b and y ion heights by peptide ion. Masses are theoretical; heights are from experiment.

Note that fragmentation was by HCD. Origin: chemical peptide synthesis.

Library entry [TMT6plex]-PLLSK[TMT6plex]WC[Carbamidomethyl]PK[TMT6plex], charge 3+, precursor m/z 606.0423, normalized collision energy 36
327.223	3	b1+
376.276	73	y1+
440.307	29	b2+
473.328	100	y2+
499.344	29	b5++
553.391	25	b3+
588.852	11	y5++
592.384	22	b6++
632.368	40	y6++
633.359	35	y3+
640.423	10	b4+
672.399	42	b7++
688.910	39	y7++
720.926	3	b8++
745.452	18	y8++
819.438	28	y4+
997.681	4	b5+
1176.696	4	y5+
1183.760	4	b6+
1263.728	8	y6+
1343.791	5	b7+
1376.812	3	y7+

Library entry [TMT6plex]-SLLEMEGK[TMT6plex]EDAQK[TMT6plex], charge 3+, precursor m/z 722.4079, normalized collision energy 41
317.202	100	b1+
376.276	76	y1+
430.286	91	b2+
504.334	26	y2+
543.370	61	b3+
575.371	98	y3+
588.853	4	y6++
617.364	30	y7++
672.413	89	b4+
673.891	8	b8++
681.885	6	y8++
690.398	28	y4+
738.413	8	b9++
747.405	18	y9++
795.926	42	b10++
803.453	30	b5+
811.927	12	y10++
819.441	24	y5+
831.445	5	b11++
868.469	10	y11++
895.474	6	b12++
925.011	7	y12++
932.496	27	b6+
989.518	15	b7+
1233.720	5	y7+
1346.775	2	b8+
1493.803	3	y9+
1590.845	4	b10+
1622.846	3	y10+

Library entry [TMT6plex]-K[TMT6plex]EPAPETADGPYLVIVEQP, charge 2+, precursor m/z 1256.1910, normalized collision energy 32
587.428	5	b1+
699.387	36	b9++
716.471	8	b2+
727.898	15	b10++
776.425	8	b11++
857.956	62	b12++
884.561	10	b4+
914.498	100	b13++
964.032	87	b14++
1020.575	36	b15++
1070.109	7	b16++
1110.656	5	b6+
1134.630	12	b17++
1282.741	4	b8+
1397.768	14	b9+

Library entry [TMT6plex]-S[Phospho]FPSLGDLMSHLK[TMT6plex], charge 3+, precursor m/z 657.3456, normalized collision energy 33
313.713	64	y3++
357.229	59	y4++
376.276	97	y1+
397.169	20	b1+
422.749	26	y5++
479.291	56	y6++
489.360	100	y2+
536.805	4	y7++
544.237	9	b2+
565.315	11	y8++
626.419	54	y3+
665.374	6	y10++
713.451	70	y4+
713.900	19	y11++
728.322	11	b4+
741.339	13	b11++
787.434	16	y12++
797.881	10	b12++
844.491	23	y5+
1013.454	46	b7+
1126.538	17	b8+
1257.579	5	b9+

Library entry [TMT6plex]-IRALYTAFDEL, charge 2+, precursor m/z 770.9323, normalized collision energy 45
132.102	35	y1+
343.254	100	b1+
423.774	28	b5++
474.297	44	b6++
499.355	26	b2+
509.816	25	b7++
570.393	12	b3+
583.350	6	b8++
640.864	26	b9++
683.477	21	b4+
846.540	15	b5+
947.588	29	b6+
1018.625	18	b7+
1280.720	12	b9+

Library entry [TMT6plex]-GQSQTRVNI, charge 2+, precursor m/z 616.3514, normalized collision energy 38
132.102	4	y1+
246.145	22	y2+
287.192	22	b1+
345.213	7	y3+
415.250	37	b2+
444.248	100	b6++
493.783	19	b7++
501.314	7	y4+
502.282	48	b3+
550.804	59	b8++
630.341	74	b4+
730.421	15	y6+
731.389	22	b5+
817.453	19	y7+
945.511	15	y8+

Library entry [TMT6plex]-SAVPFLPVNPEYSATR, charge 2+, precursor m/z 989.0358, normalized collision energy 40
175.119	12	y1+
276.167	2	y2+
317.202	43	b1+
347.204	3	y3+
388.239	100	b2+
434.236	4	y4+
487.308	50	b3+
584.361	3	b4+
597.299	13	y5+
731.429	14	b5+
823.394	12	y7+
844.513	9	b6+
937.437	4	y8+
1036.506	2	y9+
1133.559	18	y10+
1246.643	3	y11+
1393.711	2	y12+
1490.764	19	y13+
1589.832	1	y14+

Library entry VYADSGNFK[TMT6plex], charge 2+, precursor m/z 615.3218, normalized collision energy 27
263.139	98	b2+
334.176	38	b3+
376.276	81	y1+
391.224	11	y5++
448.737	7	y6++
449.203	14	b4+
484.256	40	y7++
523.344	64	y2+
536.235	11	b5+
565.788	48	y8++
637.387	41	y3+
694.409	78	y4+
707.299	11	b7+
781.441	77	y5+
854.368	7	b8+
896.468	67	y6+
967.505	100	y7+